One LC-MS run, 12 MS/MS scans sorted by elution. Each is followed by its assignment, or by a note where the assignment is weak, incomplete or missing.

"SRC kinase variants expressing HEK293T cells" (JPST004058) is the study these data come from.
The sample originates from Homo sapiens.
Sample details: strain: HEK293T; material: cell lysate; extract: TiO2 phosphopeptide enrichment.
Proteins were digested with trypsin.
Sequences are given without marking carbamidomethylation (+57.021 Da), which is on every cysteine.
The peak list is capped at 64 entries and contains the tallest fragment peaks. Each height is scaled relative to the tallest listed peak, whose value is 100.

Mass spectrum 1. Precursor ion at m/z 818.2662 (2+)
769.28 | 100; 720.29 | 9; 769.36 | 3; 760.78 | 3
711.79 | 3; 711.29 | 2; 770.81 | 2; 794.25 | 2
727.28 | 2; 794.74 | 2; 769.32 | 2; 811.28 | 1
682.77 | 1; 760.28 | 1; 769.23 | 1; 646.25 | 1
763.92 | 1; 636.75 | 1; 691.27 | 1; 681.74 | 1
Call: unassigned

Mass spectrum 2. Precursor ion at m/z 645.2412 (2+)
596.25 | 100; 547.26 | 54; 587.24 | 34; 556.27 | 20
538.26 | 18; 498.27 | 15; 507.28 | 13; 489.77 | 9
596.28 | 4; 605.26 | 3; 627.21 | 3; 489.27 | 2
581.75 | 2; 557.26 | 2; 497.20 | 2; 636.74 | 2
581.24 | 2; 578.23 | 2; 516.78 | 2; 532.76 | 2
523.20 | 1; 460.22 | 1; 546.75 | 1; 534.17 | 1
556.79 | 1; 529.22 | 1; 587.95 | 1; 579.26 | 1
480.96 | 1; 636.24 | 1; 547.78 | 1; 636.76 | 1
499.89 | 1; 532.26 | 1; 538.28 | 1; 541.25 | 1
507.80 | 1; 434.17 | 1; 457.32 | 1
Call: no confident match

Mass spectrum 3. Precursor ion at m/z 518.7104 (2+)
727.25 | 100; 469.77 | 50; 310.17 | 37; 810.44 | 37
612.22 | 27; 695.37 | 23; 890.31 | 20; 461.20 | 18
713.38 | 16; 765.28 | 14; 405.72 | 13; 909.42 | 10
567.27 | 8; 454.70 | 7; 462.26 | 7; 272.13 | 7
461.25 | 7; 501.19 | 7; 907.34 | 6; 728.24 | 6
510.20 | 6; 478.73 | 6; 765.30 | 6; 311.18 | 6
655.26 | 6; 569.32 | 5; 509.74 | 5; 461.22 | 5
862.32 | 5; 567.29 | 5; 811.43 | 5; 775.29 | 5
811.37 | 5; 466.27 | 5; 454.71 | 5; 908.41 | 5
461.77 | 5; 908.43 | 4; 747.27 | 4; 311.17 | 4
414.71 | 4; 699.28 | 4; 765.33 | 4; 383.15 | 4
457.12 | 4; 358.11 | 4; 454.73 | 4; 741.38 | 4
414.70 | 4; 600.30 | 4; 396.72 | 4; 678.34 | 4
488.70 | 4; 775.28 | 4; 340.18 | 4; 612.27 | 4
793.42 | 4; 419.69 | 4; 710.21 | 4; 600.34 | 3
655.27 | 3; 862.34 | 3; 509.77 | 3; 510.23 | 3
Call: DRPY(+79.97)DYK, probable
Calculated mass: 1035.4063 Da
Intensity explained: 39%
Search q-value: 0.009
Protein: STE20-like serine/threonine-protein kinase (SLK, Q9H2G2)
Species: Homo sapiens
Stretches of unproven order: P3-Y4
Peak identities: {"272.13": "b2", "310.17": "y2", "383.15": "y5++", "461.20": "y6++", "510.20": "p-NH3++", "612.22": "b4", "710.21": "b5-NH3", "727.25": "b5", "747.27": "y5-H2O", "765.28": "y5", "890.31": "b6"}

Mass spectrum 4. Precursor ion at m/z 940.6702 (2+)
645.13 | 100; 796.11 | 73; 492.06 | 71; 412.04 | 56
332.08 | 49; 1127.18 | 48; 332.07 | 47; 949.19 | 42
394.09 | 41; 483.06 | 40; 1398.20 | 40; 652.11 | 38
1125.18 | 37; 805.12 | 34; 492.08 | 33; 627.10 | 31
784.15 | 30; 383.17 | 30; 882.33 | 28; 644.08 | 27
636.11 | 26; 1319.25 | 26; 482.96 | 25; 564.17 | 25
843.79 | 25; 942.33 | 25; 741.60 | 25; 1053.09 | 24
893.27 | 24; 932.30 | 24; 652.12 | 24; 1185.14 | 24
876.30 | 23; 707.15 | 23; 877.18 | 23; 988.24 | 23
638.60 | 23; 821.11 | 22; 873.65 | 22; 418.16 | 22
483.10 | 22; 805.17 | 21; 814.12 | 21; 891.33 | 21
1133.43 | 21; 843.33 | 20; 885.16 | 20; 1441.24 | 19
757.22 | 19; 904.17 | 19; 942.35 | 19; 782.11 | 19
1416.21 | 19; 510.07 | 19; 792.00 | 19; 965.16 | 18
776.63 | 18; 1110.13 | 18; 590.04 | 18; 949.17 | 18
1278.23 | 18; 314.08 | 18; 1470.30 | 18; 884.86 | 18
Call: unidentified

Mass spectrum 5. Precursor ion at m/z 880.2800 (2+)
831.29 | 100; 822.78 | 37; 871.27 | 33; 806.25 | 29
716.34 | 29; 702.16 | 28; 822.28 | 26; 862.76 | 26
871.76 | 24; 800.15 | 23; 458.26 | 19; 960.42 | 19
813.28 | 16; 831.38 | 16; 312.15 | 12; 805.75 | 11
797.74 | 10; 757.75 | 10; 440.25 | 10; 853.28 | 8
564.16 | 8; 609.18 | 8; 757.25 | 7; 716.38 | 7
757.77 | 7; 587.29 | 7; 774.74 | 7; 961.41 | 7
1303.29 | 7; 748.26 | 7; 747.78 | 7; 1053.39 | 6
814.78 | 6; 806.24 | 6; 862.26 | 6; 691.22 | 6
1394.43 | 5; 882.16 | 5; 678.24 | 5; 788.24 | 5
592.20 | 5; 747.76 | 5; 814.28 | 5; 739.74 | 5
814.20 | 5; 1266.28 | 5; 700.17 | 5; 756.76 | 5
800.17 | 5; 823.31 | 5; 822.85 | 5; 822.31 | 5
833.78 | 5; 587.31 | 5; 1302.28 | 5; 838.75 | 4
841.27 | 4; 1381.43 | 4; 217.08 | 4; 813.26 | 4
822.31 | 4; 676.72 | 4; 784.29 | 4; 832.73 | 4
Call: no reliable match

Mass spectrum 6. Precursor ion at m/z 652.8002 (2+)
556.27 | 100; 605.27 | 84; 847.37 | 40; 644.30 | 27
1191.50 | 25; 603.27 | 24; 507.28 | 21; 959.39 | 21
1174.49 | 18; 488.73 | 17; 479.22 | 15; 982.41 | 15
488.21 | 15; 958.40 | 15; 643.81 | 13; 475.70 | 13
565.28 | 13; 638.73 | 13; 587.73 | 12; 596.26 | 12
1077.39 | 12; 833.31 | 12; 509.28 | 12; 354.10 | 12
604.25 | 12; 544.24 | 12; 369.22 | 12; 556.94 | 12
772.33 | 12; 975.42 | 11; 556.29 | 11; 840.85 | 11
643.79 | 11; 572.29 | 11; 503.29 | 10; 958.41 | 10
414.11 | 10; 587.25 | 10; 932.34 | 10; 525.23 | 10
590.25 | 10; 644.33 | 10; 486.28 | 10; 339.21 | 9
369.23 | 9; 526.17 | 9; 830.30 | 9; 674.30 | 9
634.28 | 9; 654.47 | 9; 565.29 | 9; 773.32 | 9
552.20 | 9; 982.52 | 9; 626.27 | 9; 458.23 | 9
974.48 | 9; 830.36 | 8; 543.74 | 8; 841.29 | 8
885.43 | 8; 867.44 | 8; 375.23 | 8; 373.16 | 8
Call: ISEQTY(+79.97)QLSR, secure
Calculated mass: 1303.5809 Da
Intensity explained: 28%
Protein: Syntaxin-binding protein 1 (STXBP1, P61764)
Species: Homo sapiens
Stretches of unproven order: S2-E3, T5-Y6, L8-R10
Peak identities: {"375.23": "y3", "458.23": "b4", "479.22": "y7-H2O++", "486.28": "y4-NH3", "488.21": "y7++", "503.29": "y4", "543.74": "y8-H2O++", "544.24": "y8-NH3++", "587.25": "y9-H2O++", "587.73": "y9-NH3++", "596.26": "y9++", "643.79": "p-H2O++", "644.30": "p-NH3++", "847.37": "y6", "958.40": "y7-NH3", "975.42": "y7", "1174.49": "y9-NH3", "1191.50": "y9"}

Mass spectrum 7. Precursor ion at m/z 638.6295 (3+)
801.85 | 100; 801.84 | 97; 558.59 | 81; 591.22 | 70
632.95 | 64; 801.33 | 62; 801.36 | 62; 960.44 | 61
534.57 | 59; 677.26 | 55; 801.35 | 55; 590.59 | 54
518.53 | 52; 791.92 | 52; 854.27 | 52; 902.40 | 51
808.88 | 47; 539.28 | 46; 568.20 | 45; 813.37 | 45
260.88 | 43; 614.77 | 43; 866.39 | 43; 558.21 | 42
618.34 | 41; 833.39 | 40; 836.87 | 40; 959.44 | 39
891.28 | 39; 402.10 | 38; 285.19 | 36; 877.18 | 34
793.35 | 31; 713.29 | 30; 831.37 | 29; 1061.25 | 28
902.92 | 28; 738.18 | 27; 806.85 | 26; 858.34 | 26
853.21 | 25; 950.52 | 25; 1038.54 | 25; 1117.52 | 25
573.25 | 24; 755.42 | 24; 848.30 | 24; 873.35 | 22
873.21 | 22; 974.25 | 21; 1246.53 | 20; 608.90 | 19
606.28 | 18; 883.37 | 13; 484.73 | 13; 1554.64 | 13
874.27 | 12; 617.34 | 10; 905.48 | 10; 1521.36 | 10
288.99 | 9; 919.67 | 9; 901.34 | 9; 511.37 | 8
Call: no peptide assigned

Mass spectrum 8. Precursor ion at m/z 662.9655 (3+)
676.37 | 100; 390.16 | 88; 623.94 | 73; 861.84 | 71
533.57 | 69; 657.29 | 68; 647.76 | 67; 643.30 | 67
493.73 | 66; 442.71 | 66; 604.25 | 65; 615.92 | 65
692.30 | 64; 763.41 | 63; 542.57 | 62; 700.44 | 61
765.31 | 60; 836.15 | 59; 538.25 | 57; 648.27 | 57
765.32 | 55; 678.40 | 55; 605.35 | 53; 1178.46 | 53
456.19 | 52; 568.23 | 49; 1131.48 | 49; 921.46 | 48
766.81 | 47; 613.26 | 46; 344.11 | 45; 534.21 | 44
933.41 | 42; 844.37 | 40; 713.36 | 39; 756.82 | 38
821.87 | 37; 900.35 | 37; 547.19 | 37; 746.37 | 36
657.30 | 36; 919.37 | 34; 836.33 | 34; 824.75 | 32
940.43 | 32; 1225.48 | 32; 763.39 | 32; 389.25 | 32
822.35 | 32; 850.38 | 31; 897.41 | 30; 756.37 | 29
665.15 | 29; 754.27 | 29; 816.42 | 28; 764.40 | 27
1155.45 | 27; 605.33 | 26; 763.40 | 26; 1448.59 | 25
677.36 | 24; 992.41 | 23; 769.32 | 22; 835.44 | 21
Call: YIPHS(+79.97)SATESASASETLR, uncertain / Y(+79.97)IPHSSATESASASETLR, outside chance / YIPHSS(+79.97)ATESASASETLR, outside chance / YIPHSSAT(+79.97)ESASASETLR, outside chance
Protein: RPA-related protein RADX (RADX, Q6NSI4)
Species: Homo sapiens
Peak identities (top candidate): {"389.25": "y3", "568.23": "b10-H2O++", "605.33": "y5", "657.29": "p-NH3+++", "676.37": "y6", "746.37": "y7-NH3", "763.39": "y7", "765.31": "b6", "816.42": "y8-H2O", "836.33": "b7", "919.37": "b8-H2O", "921.46": "y9"}

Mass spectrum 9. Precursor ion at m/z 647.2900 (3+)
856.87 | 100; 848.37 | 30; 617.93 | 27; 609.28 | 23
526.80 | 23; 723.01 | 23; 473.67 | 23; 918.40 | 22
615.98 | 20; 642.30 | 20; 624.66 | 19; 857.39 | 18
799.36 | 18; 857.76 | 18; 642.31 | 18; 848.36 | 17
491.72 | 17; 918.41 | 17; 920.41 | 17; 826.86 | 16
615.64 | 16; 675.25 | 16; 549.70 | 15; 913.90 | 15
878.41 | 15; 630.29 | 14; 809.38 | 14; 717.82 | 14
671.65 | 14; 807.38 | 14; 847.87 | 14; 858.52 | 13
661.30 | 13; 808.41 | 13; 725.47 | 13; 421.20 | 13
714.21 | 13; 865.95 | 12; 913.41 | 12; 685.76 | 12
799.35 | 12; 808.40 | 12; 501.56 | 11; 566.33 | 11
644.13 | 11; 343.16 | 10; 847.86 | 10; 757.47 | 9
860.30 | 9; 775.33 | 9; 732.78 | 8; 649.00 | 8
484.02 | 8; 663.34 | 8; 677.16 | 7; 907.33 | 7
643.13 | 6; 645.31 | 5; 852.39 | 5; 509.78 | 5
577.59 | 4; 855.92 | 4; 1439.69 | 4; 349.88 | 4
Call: NIDYY(+79.97)RLDGSTTAQSR, favoured / NIDY(+79.97)YRLDGSTTAQSR, outside chance
Protein: Transcriptional regulator ATRX (ATRX, P46100)
Species: Homo sapiens
Peak identities (top candidate): {"343.16": "b3", "609.28": "y15+++", "663.34": "y6", "717.82": "y12++", "799.35": "y13++", "807.38": "y8", "847.86": "y14-H2O++", "848.36": "y14-NH3++", "856.87": "y14++", "913.41": "y15++", "913.90": "y15++ isotope"}

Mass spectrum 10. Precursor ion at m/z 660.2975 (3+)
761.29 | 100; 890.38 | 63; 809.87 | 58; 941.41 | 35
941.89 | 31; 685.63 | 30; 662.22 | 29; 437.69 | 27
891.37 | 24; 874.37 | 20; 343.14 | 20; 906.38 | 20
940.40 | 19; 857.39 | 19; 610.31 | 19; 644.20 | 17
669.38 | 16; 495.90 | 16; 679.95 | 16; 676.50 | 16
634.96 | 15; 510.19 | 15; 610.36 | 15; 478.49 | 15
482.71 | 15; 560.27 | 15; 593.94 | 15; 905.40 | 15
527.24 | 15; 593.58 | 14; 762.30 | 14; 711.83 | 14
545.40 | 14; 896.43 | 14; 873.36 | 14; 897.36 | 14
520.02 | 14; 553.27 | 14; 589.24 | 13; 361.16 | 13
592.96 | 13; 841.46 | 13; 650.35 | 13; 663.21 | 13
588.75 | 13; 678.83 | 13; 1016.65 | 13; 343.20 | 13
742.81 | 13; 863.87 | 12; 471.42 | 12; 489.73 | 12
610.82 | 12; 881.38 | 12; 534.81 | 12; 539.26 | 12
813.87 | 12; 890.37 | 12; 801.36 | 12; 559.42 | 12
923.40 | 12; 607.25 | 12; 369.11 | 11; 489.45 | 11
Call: VTCPNHPDAILVEDY(+79.97)R, probable
Calculated mass: 1977.8656 Da
Intensity explained: 29%
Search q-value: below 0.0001
Protein: Transcription initiation factor IIB (GTF2B, Q00403)
Species: Homo sapiens
Stretches of unproven order: T2-C3, P4-I10, E13-R16
Peak identities: {"343.14": "b3-H2O", "361.16": "b3", "437.69": "y6++", "553.27": "b10++", "644.20": "y4-H2O", "662.22": "y4", "761.29": "y5", "801.36": "y13-NH3++", "809.87": "y13++", "874.37": "y6", "881.38": "y14-NH3++", "940.40": "y15++"}

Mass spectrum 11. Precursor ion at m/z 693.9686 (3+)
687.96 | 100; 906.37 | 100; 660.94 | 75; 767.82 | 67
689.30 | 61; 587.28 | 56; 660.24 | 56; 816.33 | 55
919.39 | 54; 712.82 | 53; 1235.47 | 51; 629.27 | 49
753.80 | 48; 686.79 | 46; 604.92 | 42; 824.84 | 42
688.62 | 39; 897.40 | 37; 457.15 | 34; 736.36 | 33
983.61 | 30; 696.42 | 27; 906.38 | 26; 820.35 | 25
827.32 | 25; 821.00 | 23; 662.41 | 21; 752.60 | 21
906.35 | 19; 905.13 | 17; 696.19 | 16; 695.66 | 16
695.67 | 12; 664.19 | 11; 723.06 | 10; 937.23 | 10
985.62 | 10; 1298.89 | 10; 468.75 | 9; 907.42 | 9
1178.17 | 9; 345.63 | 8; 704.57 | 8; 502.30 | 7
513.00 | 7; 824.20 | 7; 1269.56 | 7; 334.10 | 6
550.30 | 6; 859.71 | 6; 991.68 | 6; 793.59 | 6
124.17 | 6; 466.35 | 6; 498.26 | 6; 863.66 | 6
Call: none found

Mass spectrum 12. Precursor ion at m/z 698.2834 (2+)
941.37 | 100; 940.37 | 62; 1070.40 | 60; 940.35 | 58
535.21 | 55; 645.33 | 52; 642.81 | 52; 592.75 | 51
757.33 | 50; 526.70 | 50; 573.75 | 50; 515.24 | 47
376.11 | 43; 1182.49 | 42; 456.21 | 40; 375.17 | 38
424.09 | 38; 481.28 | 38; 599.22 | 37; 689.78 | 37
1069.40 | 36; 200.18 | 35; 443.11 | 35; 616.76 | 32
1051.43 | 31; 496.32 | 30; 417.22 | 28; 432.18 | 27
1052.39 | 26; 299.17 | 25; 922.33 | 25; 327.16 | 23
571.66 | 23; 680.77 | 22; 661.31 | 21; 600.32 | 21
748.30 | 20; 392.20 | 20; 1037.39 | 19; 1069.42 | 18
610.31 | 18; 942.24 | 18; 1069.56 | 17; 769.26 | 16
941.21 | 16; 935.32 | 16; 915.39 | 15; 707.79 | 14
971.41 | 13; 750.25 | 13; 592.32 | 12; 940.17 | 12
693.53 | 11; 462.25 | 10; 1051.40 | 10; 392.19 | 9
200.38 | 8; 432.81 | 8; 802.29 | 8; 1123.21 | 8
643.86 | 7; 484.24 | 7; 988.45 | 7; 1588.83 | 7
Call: no reliable match